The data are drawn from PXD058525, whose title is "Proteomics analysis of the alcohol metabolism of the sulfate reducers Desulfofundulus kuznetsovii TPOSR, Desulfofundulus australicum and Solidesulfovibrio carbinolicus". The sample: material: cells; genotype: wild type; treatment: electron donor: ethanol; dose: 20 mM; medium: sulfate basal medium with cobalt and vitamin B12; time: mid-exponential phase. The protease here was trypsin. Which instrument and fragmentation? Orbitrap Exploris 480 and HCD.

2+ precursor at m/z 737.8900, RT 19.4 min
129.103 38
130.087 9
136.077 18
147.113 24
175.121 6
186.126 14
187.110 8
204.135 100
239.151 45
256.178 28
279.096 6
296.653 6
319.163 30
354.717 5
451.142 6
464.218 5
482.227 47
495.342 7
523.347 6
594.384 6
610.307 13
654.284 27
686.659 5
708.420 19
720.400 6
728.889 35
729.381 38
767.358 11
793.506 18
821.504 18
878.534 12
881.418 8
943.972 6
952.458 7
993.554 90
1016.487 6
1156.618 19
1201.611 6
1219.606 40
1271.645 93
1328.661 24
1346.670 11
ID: VRPGIANIGDYDGK
Reliability: 0.99
Close rivals: none close
Monoisotopic mass: 1473.7576 Da
Precursor mass error: +5.3 ppm
Explained intensity: 89%
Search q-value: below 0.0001
Source protein: NAD(P)/FAD-dependent oxidoreductase (C3Y92_08110, A0A4P6HKX8)
Protein positions: 113-126
Neutral mass: 1473.765 Da
Stretches of unproven order: V1-R2, P3-N7
Labelled peaks:
129.103 38 y(1)-H2O
130.087 9 y(1)-NH3
136.077 18 imm Y
147.113 24 y(1)
175.121 6 unknown
186.126 14 y(2)-H2O
187.110 8 y(2)-NH3
204.135 100 y(2)
239.151 45 b(2)-NH3
256.178 28 b(2)
279.096 6 unknown
296.653 6 unknown
319.163 30 y(3)
354.717 5 b(7)++
451.142 6 unknown
464.218 5 y(4)-H2O
482.227 47 y(4)
495.342 7 unknown
523.347 6 unknown
594.384 6 unknown
610.307 13 y(12)++
654.284 27 y(6)
686.659 5 unknown
708.420 19 b(7)
720.400 6 unknown
728.889 35 precursor-H2O++
729.381 38 precursor-NH3++
767.358 11 y(7)
793.506 18 a(8)
821.504 18 b(8)
878.534 12 b(9)
881.418 8 unknown
943.972 6 unknown
952.458 7 unknown
993.554 90 b(10)
1016.487 6 unknown
1156.618 19 b(11)
1201.611 6 unknown
1219.606 40 y(12)
1271.645 93 b(12)
1328.661 24 b(13)
1346.670 11 unknown